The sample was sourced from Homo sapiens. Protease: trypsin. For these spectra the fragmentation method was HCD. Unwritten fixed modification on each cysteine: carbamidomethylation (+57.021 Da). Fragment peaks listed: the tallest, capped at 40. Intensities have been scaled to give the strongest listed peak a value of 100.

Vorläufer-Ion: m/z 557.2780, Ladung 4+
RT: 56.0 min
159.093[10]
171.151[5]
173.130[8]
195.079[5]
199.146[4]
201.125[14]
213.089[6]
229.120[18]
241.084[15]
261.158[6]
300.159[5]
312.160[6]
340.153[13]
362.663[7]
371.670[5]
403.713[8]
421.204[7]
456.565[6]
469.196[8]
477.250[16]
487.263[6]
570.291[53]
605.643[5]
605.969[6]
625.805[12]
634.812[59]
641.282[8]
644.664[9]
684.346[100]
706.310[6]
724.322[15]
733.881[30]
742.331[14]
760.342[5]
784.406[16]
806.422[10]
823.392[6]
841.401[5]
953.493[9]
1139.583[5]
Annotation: 261.158: y3, 806.422: y7, 403.713: y7^2, 953.493: y8, 477.250: y8^2, 1139.583: y9, 570.291: y9^2, 634.812: y10^2, 684.346: y11^2, 456.565: y11^3, 733.881: y12^2, 784.406: y13^2, 760.342: b7, 625.805: y10-18^2, 241.084: b2-18, 340.153: b3-18, 469.196: b4-18, 641.282: b6-18, 742.331: b7-18, 841.401: b8-18, 171.151: int VV-28, 173.130: int TV-28, 199.146: int VV, 201.125: int TV, 229.120: int EV, 300.159: int VEA, 159.093: imm. W
Best candidate: EEVEATTVVEWFYRPEGGK (prob. 0.90)
Intensity explained: 84% | Cleavages seen: 8 of 18 | Source protein: Sodium channel regulatory subunit beta-3 (SCN3B, Q9NY72) | Residues: 52-70 | Species: Homo sapiens | Order not fixed by the main ion series: E1-T6, Y13-E16, G17-K19